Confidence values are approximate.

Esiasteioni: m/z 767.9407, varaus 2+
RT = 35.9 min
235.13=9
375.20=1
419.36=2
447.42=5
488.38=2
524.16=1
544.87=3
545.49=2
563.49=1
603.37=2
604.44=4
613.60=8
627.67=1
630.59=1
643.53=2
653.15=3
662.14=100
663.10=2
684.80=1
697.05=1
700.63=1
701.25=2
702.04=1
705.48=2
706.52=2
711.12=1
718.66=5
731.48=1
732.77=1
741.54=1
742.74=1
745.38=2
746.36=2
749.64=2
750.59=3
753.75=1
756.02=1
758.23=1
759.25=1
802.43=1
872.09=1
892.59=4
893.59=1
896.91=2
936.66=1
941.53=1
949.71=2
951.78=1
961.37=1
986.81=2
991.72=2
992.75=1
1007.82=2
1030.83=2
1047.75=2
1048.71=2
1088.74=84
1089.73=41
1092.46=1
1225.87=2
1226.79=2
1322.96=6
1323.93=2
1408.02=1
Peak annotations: 447.42 b4 | 488.38 y4 | 544.87 y9²⁺ | 604.44 y10-H2O²⁺ | 613.60 y10²⁺ | 653.15 y11-H2O²⁺ | 662.14 y11²⁺ | 718.66 y12²⁺ | 892.59 y7 | 893.59 y7 isotope | 1088.74 y9 | 1089.73 y9 isotope | 1225.87 y10 | 1226.79 y10 isotope | 1322.96 y11 | 1323.93 y11 isotope
Call: VLPHPVFQELTVR
Confidence: 99%
Modifications: none | Formula: C72H115N19O18 | Calculated mass: 1533.8667 Da | Precursor error: +0.1 ppm | Explained intensity: 77% | Cleavages seen: 6 of 12 | Residues whose order the peaks leave open: P5-V6, F7-E9, L10-R13

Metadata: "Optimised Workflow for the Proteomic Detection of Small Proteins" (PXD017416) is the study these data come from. Sample species: Bacillus subtilis subsp. subtilis str. 168. The peptides come from proteins digested with trypsin. MS2 fragmentation method: CID. The fragment scans are low resolution (about ±0.5 m/z).